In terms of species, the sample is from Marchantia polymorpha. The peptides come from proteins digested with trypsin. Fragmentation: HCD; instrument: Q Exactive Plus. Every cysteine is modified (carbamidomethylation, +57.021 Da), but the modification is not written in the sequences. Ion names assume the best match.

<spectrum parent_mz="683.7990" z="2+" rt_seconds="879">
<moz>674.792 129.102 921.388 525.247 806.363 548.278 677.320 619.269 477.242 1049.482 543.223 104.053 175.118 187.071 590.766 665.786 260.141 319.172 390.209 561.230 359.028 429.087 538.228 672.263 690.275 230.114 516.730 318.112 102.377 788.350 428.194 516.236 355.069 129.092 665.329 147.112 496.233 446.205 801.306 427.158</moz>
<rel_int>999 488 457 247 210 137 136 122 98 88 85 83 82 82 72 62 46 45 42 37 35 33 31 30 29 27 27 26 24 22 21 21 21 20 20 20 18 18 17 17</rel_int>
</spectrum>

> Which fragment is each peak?
175.12 -> y1, 319.17 -> y3, 390.21 -> y4, 477.24 -> y5, 548.28 -> y6, 677.32 -> y7, 806.36 -> y8, 921.39 -> y9, 1049.48 -> y10, 525.25 -> y10(2+), 590.77 -> y11(2+), 187.07 -> b2, 318.11 -> b3, 446.21 -> b4, 561.23 -> b5, 690.28 -> b6, 788.35 -> y8-18, 516.24 -> y10-18(2+), 516.73 -> y10-17(2+), 428.19 -> b4-18, 543.22 -> b5-18, 672.26 -> b6-18, 801.31 -> b7-18, 674.79 -> precursor-18(2+), 230.11 -> internal-ASA, 260.14 -> internal-MK, 104.05 -> M immonium

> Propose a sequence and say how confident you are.
EGMKDEEASAGSR - near certain, 99%

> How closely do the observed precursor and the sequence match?
The calculated m/z is 683.7988, so the error is +0.3 ppm.

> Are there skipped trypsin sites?
1, C-terminal to K4.

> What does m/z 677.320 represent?
The peak at m/z 677.320 comes from y7, that is, the last 7 residues (EASAGSR), charge 1+.